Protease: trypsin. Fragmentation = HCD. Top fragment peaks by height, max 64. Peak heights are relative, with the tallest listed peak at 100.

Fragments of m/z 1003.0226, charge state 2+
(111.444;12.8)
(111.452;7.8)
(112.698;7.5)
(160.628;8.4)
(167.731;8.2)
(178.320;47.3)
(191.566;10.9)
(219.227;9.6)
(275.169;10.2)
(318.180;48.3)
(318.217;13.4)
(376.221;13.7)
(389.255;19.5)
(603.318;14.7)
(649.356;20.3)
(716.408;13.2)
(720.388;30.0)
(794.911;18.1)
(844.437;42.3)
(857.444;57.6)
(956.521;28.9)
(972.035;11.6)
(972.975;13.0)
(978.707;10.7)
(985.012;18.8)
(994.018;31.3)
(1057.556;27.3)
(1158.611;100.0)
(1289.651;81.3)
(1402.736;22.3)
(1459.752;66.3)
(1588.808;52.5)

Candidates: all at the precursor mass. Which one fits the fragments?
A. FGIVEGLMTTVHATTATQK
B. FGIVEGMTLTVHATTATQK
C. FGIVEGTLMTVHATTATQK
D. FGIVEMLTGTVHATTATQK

FGIVEGLMTTVHATTATQK, labeled A. The counts of b and y ions that match are 17 for A, 14 for B, 14 for C and 12 for D.

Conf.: secure
Assignments: 275.17 is y2 | 376.22 is y3 | 649.36 is y6 | 720.39 is y7 | 857.44 is y8 | 956.52 is y9 | 1057.56 is y10 | 1158.61 is y11 | 1289.65 is y12 | 1402.74 is y13 | 1459.75 is y14 | 1588.81 is y15 | 794.91 is y15^2 | 844.44 is y16^2 | 318.18 is b3 | 603.32 is b6 | 716.41 is b7 | 994.02 is precursor-H2O^2